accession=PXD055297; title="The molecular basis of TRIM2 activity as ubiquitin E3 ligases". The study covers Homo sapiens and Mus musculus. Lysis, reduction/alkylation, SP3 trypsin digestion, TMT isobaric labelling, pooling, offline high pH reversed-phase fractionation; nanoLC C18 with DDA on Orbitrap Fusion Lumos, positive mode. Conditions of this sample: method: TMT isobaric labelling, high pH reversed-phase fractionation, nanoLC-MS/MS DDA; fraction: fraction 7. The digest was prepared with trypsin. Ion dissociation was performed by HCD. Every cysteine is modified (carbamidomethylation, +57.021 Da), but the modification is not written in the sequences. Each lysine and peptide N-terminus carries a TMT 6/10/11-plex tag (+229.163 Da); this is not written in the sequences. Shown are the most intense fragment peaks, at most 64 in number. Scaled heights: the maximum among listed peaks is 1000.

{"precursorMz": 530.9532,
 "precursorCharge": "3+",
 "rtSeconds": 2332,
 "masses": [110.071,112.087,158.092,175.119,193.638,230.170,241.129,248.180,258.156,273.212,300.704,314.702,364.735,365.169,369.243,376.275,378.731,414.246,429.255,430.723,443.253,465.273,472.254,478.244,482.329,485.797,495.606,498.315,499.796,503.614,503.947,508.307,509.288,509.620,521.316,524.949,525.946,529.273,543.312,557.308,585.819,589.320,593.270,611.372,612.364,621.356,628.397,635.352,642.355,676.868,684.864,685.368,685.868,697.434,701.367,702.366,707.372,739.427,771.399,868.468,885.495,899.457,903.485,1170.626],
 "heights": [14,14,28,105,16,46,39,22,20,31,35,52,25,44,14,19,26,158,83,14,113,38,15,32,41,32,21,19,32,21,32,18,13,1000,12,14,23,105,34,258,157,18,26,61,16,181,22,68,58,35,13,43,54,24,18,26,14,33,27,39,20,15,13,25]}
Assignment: RLEQEIDGVM[Oxidation]R
Match probability: 99%
Molecular formula: C63[13C]4H116N19[15N]O22S; Calculated mass: 1589.8398 Da; Mass error: -1.3 ppm; Bonds covered: 9 of 10; Neutral mass: 1589.838 Da
Peak annotations:
112.09,immonium R-NH3
158.09,y1-NH3
175.12,y1
193.64,b1^2
230.17,tag ion
258.16,y2-CH4SO
314.70,b3^2
378.73,b4^2
414.25,y4-CH4SO
443.25,b5^2
478.24,y4
482.33,b2-NH3
499.80,b6^2
509.62,p-CH4SO^3
524.95,p-H2O^3
529.27,y5-CH4SO
557.31,b7^2
585.82,b8^2
593.27,y5
611.37,b3-NH3
628.40,b3
635.35,b9^2
642.36,y6-CH4SO
739.43,b4-NH3
771.40,y7-CH4SO
868.47,b5-NH3
885.50,b5
899.46,y8-CH4SO
1170.63,b8